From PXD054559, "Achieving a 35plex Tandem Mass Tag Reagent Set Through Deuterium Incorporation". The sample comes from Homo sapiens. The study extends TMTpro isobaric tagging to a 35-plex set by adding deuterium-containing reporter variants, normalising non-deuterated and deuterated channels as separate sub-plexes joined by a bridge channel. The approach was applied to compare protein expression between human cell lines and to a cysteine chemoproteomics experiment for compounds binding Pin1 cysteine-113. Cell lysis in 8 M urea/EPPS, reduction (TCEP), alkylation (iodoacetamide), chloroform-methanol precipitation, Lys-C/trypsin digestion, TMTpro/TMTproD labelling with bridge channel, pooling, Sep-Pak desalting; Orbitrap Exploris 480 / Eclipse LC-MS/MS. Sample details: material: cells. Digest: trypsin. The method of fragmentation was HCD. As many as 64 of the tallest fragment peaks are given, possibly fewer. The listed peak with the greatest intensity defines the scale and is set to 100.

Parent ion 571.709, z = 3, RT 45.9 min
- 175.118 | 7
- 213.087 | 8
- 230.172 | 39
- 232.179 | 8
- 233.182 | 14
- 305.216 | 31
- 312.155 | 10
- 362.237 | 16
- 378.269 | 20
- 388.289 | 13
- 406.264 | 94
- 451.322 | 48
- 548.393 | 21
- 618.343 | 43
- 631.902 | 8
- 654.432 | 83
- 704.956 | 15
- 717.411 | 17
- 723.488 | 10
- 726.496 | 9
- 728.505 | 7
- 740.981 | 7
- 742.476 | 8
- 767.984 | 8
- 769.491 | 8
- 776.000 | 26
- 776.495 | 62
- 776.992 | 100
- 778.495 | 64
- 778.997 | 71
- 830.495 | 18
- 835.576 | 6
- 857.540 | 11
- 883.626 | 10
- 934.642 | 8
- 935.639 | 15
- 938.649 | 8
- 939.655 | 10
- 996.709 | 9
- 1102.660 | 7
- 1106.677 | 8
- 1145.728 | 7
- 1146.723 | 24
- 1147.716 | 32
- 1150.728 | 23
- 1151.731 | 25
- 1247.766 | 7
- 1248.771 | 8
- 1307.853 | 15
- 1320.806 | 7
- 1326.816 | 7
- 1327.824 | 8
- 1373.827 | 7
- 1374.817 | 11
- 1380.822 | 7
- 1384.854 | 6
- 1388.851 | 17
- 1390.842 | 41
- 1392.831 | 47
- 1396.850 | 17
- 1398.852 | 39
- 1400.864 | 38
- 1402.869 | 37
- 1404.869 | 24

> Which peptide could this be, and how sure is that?
[TMTpro]-TPDVLK[TMTpro]K[TMTpro] (secure)

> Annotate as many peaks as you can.
406.264,b1
654.432,y6²⁺
451.322,y1
618.343,b3
305.216,cleaved tag
548.393,y4²⁺
378.269,a1
830.495,b5
717.411,b4
1307.853,y6
857.540,internal-PDVLK[TMTpro]
883.626,y2
312.155,internal-PDV
996.709,y3
631.902,b6²⁺

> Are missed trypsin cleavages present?
1 in total, after K6.